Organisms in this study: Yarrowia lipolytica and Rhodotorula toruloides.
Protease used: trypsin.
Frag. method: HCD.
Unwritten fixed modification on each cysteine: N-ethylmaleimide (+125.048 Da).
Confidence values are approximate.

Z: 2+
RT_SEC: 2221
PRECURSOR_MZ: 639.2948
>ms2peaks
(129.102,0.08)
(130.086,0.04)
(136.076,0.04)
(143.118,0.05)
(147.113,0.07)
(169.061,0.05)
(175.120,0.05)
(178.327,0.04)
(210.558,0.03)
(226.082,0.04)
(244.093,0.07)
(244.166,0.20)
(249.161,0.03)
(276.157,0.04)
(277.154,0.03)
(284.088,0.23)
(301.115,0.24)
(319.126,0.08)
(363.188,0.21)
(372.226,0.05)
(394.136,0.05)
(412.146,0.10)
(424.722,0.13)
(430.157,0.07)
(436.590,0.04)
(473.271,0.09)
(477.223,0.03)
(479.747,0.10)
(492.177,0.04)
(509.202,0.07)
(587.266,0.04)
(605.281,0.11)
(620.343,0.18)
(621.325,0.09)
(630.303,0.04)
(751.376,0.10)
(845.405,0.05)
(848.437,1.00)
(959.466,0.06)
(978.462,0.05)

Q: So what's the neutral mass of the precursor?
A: With 1.00728 as the proton mass, (m/z − 1.00728) × 2 = 1276.575 Da.

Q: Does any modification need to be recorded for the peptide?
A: Nope.

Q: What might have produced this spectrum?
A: EGDQPMFTQPK - 99%

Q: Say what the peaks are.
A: 848.437 y7, 301.115 int GDQ, 284.088 b3-H2O, 244.166 y2, 620.343 y5, 424.722 y7(2+), 412.146 b4-H2O, 479.747 y8-H2O(2+), 751.376 y6, 473.271 y4, 129.102 y1-H2O, 244.093 int DQ, 147.113 y1, 509.202 b5-H2O, 430.157 b4, 959.466 y8-NH3, 169.061 b2-H2O, 372.226 y3, 130.086 y1-NH3

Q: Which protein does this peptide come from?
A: 2-oxoglutarate dehydrogenase, mitochondrial (Rt10032_c10g4322, A0A511KK61, Rhodotorula toruloides), residues 755 to 765; number of other genes with the same peptide: 3.